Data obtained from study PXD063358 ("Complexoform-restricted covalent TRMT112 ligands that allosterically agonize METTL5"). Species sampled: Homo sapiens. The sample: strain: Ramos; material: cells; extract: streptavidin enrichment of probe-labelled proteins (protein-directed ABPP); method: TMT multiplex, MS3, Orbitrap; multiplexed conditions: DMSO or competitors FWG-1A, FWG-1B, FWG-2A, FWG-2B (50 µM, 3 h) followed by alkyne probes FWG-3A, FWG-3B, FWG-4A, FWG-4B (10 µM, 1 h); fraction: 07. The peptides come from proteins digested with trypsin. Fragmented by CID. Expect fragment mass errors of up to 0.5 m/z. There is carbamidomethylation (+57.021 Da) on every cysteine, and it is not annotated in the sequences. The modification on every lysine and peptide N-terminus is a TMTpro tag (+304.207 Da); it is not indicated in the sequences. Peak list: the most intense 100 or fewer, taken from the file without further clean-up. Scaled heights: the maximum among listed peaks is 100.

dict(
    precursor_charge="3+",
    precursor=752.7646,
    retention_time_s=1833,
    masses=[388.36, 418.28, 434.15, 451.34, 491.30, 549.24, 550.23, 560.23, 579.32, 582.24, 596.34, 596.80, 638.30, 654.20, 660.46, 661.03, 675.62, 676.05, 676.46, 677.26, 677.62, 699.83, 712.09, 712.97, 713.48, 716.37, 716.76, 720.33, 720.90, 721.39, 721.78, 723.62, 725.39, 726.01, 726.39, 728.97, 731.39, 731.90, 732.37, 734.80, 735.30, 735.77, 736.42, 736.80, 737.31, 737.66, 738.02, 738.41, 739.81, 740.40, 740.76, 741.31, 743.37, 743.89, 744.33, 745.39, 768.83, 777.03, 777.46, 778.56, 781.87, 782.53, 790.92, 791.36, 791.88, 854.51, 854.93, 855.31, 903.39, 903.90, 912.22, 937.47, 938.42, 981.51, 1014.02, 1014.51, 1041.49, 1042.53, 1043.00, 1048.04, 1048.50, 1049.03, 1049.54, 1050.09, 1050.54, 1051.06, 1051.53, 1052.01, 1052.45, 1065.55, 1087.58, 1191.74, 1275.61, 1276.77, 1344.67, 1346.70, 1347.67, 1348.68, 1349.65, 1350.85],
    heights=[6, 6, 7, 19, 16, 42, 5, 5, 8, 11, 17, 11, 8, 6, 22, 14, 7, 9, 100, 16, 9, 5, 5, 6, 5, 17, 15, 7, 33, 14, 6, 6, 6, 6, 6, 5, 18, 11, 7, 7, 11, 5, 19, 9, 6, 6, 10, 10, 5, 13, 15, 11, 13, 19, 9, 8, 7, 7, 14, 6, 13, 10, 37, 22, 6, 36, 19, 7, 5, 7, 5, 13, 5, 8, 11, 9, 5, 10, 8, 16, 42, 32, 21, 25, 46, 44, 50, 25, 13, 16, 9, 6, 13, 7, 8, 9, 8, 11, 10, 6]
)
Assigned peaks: 451.34 -> y1, 491.30 -> b3(2+), 549.24 -> b2, 550.23 -> b2 13C, 579.32 -> y2, 596.34 -> b5(2+), 638.30 -> y8(2+), 660.46 -> b6(2+), 676.46 -> y3, 677.26 -> y3 13C, 740.76 -> b7(2+), 777.46 -> y4, 778.56 -> y4 13C, 790.92 -> b8(2+), 854.51 -> y9(2+), 912.22 -> y10(2+), 937.47 -> y5, 938.42 -> y5 13C, 981.51 -> b3, 1065.55 -> y6, 1191.74 -> b5, 1275.61 -> y8, 1276.77 -> y8 13C
Sequence: EDKPIQCTPQK
Confidence: firm, 99%
Modifications: only the fixed ones
Calculated monoisotopic mass: 2255.2765 Da
Explained intensity: 31%
Protein match: Terminal uridylyltransferase 7 (TUT7, Q5VYS8)
Neutral mass: 2255.272 Da
Order not shown by the fragments: P4-I5